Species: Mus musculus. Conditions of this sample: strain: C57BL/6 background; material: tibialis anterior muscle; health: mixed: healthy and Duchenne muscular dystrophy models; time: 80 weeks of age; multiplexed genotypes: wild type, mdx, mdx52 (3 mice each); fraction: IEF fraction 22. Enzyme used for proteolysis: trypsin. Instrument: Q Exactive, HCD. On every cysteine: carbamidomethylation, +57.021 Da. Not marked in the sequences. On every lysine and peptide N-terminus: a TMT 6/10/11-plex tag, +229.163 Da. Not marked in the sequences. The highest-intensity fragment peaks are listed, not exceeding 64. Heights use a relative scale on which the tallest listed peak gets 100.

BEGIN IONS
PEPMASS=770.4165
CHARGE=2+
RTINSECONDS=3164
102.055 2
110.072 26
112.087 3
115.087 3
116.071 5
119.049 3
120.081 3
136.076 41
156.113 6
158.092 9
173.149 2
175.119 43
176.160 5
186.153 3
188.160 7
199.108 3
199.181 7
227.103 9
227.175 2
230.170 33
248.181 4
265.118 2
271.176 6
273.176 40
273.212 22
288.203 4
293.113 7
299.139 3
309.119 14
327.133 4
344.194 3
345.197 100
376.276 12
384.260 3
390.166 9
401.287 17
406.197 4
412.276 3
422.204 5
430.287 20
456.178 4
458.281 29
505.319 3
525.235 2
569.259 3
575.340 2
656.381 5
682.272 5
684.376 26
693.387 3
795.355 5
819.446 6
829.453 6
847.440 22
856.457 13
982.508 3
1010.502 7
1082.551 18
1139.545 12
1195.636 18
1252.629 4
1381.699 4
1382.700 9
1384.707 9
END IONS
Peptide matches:
1) DLPEYYELIR | 0.99
Mods: only the fixed ones | Chemical formula: C69[13C]4H111N14[15N]O21 | Theoretical neutral mass: 1538.8183 Da | Precursor mass error: +0.1 ppm | Explained intensity: 72% | Cleavages seen: 8 of 9 | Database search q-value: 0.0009 | Organism: Mus musculus | Neutral mass: 1538.818 Da | Stretches of unproven order: P3-E4
Explained peaks: 175.119 y1, 288.203 y2, 401.287 y3, 693.387 y5, 856.457 y6, 1082.551 y8, 1195.636 y9, 345.197 b1, 458.281 b2, 684.376 b4, 847.440 b5, 1010.502 b6, 1139.545 b7, 1252.629 b8, 158.092 y1-NH3, 271.176 y2-NH3, 384.260 y3-NH3, 430.287 a2, 656.381 a4, 819.446 a5, 982.508 a6, 199.108 int(PE-CO), 199.181 int(LI-CO), 227.103 int(PE), 227.175 int(LI), 265.118 int(EY-CO), 293.113 int(EY), 299.139 int(YY-CO), 327.133 int(YY), 390.166 int(PEY), 406.197 int(YEL), 456.178 int(EYY), 569.259 int(YYEL), 682.272 int(PEYYE), 795.355 int(PEYYEL), 102.055 E immonium, 112.087 R-NH3 immonium, 136.076 Y immonium, 230.170 cleaved tag